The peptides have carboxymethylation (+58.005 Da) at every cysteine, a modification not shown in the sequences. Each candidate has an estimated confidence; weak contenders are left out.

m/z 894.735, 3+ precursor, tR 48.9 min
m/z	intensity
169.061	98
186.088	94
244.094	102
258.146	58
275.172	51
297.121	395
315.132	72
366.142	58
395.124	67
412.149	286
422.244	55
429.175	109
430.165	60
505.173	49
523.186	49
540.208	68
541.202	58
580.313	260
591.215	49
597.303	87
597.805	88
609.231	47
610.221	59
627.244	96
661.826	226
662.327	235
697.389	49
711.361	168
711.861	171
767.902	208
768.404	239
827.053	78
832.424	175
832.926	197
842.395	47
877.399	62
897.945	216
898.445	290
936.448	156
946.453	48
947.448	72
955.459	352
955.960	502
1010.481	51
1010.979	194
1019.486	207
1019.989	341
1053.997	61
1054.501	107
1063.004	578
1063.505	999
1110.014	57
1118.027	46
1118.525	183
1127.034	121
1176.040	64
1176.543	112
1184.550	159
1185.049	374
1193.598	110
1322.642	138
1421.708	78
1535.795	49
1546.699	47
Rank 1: EGQDQSQDMELVETRPSGDGTFQK
Match probability: 0.99
Mods: none | Formula: C109H172N32O45S | Theoretical neutral mass: 2681.1875 Da | Matched intensity: 90% | Cleavages seen: 15 of 23 | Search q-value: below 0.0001 | Residues whose order the peaks leave open: E1-Q3, T14-R15, P16-D19, G20-T21, Q23-K24
Peaks accounted for:
1063.505: y19 2+ 13C
1063.004: y19 2+
955.960: y17 2+ 13C
297.121: b3-H2O
1185.049: y21 2+ 13C
955.459: y17 2+
1019.989: y18 2+ 13C
898.445: y16 2+ 13C
412.149: b4-H2O
580.313: y5
768.404: y14 2+ 13C
662.327: y12 2+ 13C
661.826: y12 2+
897.945: y16 2+
767.902: y14 2+
1019.486: y18 2+
832.926: y15 2+ 13C
1010.979: y18-NH3 2+
1118.525: y20-NH3 2+
832.424: y15 2+
711.861: y13 2+ 13C
711.361: y13 2+
1184.550: y21 2+
936.448: y9
1322.642: y12
1127.034: y20 2+
1176.543: y21-NH3 2+ 13C
1193.598: y11
429.175: int GQDQ
1054.501: y19-NH3 2+
244.094: int QD
169.061: b2-H2O
627.244: b6-H2O
186.088: int GQ
597.805: y11 2+ 13C
597.303: y11 2+
1421.708: y13
315.132: b3
540.208: b5-H2O
1176.040: y21-NH3 2+
1053.997: y19-H2O 2+
258.146: y2-NH3
422.244: y3
1010.481: y18-H2O 2+
275.172: y2
946.453: y17-H2O 2+
1118.027: y20-H2O 2+

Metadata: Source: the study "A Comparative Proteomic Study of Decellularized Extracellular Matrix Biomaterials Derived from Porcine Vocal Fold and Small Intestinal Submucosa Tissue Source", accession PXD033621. This sample is of Sus scrofa origin. Sample details: material: vocal fold; treatment: decellularized. Proteins were digested with trypsin. Analysis was carried out on Orbitrap Fusion.